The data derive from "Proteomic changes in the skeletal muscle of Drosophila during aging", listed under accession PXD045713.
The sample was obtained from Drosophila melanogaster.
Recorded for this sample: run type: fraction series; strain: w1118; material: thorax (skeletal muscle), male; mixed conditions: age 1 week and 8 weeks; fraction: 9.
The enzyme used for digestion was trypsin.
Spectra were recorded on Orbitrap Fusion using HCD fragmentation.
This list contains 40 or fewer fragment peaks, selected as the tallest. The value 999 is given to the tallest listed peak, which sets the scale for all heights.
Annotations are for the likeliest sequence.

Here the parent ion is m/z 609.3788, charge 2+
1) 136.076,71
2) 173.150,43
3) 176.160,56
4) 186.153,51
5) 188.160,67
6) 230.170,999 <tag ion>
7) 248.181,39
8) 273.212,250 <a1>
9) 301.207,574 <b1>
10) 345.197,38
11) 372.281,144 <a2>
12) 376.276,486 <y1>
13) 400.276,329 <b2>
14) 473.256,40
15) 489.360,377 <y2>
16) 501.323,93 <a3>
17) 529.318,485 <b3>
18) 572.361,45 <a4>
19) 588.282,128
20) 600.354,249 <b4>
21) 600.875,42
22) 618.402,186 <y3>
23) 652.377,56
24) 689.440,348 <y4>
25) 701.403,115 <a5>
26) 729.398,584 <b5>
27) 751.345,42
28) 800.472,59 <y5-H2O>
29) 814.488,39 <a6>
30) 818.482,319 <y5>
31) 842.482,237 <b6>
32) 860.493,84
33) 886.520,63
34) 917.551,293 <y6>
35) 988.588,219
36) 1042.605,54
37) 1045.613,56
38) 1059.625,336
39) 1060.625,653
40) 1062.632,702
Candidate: (tmt)-AVEAELK(tmt)
ID confidence: 0.50
Close rivals: (tmt)-AVEAEIK(tmt) (0.50)
Leucine and isoleucine cannot be told apart here.